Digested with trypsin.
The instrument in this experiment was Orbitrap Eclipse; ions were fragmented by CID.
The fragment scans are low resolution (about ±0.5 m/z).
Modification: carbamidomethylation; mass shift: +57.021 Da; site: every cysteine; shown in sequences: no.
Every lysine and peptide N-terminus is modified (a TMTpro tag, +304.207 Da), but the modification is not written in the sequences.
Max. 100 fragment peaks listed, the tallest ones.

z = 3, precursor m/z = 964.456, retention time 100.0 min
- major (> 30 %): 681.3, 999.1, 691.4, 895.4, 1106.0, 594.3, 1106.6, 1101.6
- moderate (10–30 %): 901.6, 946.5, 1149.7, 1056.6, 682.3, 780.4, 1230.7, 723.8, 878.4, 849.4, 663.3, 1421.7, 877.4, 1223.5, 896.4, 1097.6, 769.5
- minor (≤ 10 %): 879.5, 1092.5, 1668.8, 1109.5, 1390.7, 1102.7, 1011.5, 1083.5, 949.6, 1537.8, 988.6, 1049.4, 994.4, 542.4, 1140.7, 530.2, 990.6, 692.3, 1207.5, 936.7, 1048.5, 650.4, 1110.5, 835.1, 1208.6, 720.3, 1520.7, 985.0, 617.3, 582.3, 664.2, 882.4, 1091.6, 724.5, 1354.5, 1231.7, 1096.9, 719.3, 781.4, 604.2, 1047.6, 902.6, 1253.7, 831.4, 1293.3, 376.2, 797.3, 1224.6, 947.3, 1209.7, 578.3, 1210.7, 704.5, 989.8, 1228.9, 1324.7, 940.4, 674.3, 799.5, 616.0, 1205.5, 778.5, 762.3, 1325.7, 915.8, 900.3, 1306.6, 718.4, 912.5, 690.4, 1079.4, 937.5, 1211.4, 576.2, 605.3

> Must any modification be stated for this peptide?
Yes, list oxidation on M21.

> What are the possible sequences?
ASDLPLSIECFMNDVDVSGTM(+15.99)NR
Reliability: firm

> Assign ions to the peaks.
| m/z | ion |
|---|---|
| 594.3 | y5 |
| 681.3 | y6 |
| 780.4 | y7 |
| 895.4 | y8 |
| 994.4 | y9 |
| 1109.5 | y10 |
| 1223.5 | y11 |
| 1354.5 | y12 |
| 831.4 | y14²⁺ |
| 376.2 | b1 |
| 578.3 | b3 |
| 691.4 | b4 |
| 901.6 | b6 |
| 988.6 | b7 |
| 1101.6 | b8 |
| 1230.7 | b9 |
| 1390.7 | b10 |
| 1537.8 | b11 |
| 769.5 | b11²⁺ |
| 1668.8 | b12 |
| 835.1 | b12²⁺ |
| 949.6 | b14²⁺ |
| 999.1 | b15²⁺ |
| 1056.6 | b16²⁺ |
| 1106.0 | b17²⁺ |
| 1149.7 | b18²⁺ |
| 576.2 | y5-H2O |
| 663.3 | y6-H2O |
| 762.3 | y7-H2O |
| 877.4 | y8-H2O |
| 878.4 | y8-NH3 |
| 1205.5 | y11-H2O |
| 682.3 | y6 13C |
| 692.3 | b4 13C |
| 781.4 | y7 13C |
| 896.4 | y8 13C |
| 902.6 | b6 13C |
| 1102.7 | b8 13C |
| 1110.5 | y10 13C |
| 1224.6 | y11 13C |
| 1231.7 | b9 13C |

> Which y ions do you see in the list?
y5, y6, y7, y8, y9, y10, y11, y12 and y14.